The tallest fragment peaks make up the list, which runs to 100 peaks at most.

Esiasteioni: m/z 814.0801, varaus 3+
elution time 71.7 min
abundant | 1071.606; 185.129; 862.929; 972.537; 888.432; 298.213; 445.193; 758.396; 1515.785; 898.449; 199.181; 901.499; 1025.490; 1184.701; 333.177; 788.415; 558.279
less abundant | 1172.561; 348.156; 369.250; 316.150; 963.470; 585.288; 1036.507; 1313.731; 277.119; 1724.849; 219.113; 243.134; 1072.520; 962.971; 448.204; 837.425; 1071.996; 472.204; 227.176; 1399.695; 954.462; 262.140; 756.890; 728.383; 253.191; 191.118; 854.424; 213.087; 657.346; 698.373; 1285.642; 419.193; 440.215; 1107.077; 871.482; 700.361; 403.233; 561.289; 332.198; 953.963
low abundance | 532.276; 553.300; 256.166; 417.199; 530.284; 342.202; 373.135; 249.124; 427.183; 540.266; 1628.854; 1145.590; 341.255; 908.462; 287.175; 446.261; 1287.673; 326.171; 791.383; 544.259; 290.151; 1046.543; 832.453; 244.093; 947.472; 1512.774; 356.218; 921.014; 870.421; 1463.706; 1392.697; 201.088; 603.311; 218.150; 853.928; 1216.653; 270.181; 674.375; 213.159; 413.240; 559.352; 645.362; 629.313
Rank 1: ALLAFEAPDLNLFHPTELDADK, probability 90%
PTMs: none; Calculated mass: 2439.2322 Da; Mass error: -5.6 ppm; Cleavages seen: 17 of 21; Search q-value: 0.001; Source protein: Metalloprotease PmbA (pmbA, A0A6L9JWN0); Residues: 111-132; Residues the ladder does not order: A1-L2, P8-D9, T16-E17, D21-K22
Peaks accounted for:
m/z 185.129: b2+
m/z 191.118: int AF-CO
m/z 199.181: int LL-CO
m/z 201.088: int EA
m/z 213.087: int PD
m/z 219.113: int AF
m/z 227.176: int LL
m/z 243.134: int EL
m/z 249.124: int FE-CO
m/z 262.140: y2+
m/z 277.119: int FE
m/z 298.213: b3+
m/z 316.150: y3-NH3+
m/z 326.171: int PDL
m/z 332.198: int LAF
m/z 333.177: y3+
m/z 341.255: a4+
m/z 348.156: int AFE
m/z 369.250: b4+
m/z 419.193: int AFEA
m/z 440.215: int PDLN
m/z 448.204: y4+
m/z 544.259: y5-NH3+
m/z 553.300: int PDLNL
m/z 561.289: y5+
m/z 645.362: b6+
m/z 700.361: int PDLNLF
m/z 756.890: y13++
m/z 791.383: y7+
m/z 853.928: y15-H2O++
m/z 854.424: y15-NH3++
m/z 862.929: y15++
m/z 870.421: y8-H2O+
m/z 888.432: y8+
m/z 898.449: y16++
m/z 953.963: y17-H2O++
m/z 954.462: y17-NH3++
m/z 962.971: y17++
m/z 963.470: y17++ 13C
m/z 1025.490: y9+
m/z 1036.507: y18++
m/z 1172.561: y10+
m/z 1285.642: y11+
m/z 1399.695: y12+
m/z 1512.774: y13+
m/z 1724.849: y15+

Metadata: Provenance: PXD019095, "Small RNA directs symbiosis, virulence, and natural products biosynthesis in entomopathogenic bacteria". Species of origin: Photorhabdus laumondii. The enzyme used for digestion was trypsin. The measurements were made on Q Exactive.